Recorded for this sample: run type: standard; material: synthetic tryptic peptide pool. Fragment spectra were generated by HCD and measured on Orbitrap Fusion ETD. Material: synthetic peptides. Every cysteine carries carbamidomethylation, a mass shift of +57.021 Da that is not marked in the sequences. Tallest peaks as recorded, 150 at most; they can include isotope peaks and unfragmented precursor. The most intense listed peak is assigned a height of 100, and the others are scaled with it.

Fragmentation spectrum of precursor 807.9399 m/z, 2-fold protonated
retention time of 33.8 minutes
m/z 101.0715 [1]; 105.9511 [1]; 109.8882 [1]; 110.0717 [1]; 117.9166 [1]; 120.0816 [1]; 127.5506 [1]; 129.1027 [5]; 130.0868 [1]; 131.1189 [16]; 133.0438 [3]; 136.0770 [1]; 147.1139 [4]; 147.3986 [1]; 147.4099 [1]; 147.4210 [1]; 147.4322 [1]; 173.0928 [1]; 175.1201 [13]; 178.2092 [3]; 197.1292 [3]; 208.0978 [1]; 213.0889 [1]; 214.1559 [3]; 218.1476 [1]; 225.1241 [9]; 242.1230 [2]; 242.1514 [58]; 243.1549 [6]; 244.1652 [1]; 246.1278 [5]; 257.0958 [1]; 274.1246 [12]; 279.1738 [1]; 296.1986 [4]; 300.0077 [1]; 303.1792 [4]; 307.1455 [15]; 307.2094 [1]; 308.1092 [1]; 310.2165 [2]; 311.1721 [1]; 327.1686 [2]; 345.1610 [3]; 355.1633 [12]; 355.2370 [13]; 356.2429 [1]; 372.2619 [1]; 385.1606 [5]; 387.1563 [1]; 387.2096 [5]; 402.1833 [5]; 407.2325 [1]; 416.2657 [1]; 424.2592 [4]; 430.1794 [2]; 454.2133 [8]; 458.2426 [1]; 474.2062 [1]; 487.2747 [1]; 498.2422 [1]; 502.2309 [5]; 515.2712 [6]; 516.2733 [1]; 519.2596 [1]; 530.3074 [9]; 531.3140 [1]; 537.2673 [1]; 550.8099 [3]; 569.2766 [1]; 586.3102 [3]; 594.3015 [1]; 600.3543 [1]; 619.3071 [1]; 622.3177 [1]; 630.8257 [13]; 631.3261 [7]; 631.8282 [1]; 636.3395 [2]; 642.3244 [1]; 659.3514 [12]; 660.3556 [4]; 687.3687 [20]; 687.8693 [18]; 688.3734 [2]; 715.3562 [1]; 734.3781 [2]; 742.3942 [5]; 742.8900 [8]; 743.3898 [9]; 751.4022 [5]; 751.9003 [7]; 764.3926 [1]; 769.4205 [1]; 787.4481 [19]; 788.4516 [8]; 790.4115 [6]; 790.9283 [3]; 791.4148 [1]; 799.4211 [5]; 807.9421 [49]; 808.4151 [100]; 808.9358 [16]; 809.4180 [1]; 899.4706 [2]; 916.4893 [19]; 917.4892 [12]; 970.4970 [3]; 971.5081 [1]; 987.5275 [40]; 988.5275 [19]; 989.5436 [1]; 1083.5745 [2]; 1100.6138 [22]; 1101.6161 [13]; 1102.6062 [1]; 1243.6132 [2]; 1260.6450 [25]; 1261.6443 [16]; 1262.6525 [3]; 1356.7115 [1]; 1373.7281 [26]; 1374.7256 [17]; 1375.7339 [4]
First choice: LQLCLAEKENLQR (0.99)
Elemental formula: C68H119N21O22S
Precursor error: +5.8 ppm
Share of listed intensity explained: 69%
Precursor neutral mass: 1613.865 Da
Order taken from the database: none
Matched peaks: b_2 at 242.1514, prec^2+ at 807.9421, y_8 at 987.5275, y_11 at 1373.7281, y_10 at 1260.6450, y_9 at 1100.6138, y_11^2+ at 687.3687, y_8 13C at 988.5275, y_7 at 916.4893, y_6 at 787.4481, y_11^2+ 13C at 687.8693, y_11 13C at 1374.7256, y_10 13C at 1261.6443, y_9 13C at 1101.6161, b_3 at 355.2370, y_1 at 175.1201, y_10^2+ at 630.8257, y_5 at 659.3514, LC internal at 274.1246, y_7 13C at 917.4892, y_4 at 530.3074, b_2-17 at 225.1241, y_12-17^2+ 13C at 743.3898, y_12-17^2+ at 742.8900, y_6 13C at 788.4516, y_12^2+ 13C at 751.9003, y_10^2+ 13C at 631.3261, b_4 at 515.2712, b_2 13C at 243.1549, y_12^2+ at 751.4022, LC-28 internal at 246.1278, LCL internal at 387.2096, prec-17^2+ at 799.4211, QLC internal at 402.1833, y_12-18^2+ at 742.3942, y_2 at 303.1792, y_11 13C2 at 1375.7339, y_5 13C at 660.3556, a_2 at 214.1559, y_9^2+ at 550.8099, immonium C(cam) at 133.0438, y_10 13C2 at 1262.6525, CLA internal at 345.1610, y_8-17 at 970.4970, y_10-17 at 1243.6132, y_7-17 at 899.4706, y_11^2+ 13C2 at 688.3734, y_9 13C2 at 1102.6062, b_3 13C at 356.2429, LCLA internal at 458.2426, y_8 13C2 at 989.5436, y_3 at 416.2657, y_4 13C at 531.3140, y_10-17^2+ at 622.3177, y_10^2+ 13C2 at 631.8282, CLAE internal at 474.2062, a_4 at 487.2747, immonium Q at 101.0715, b_4-17 at 498.2422, y_8-17 13C at 971.5081, y_11-17 at 1356.7115, b_4 13C at 516.2733, y_5-17 at 642.3244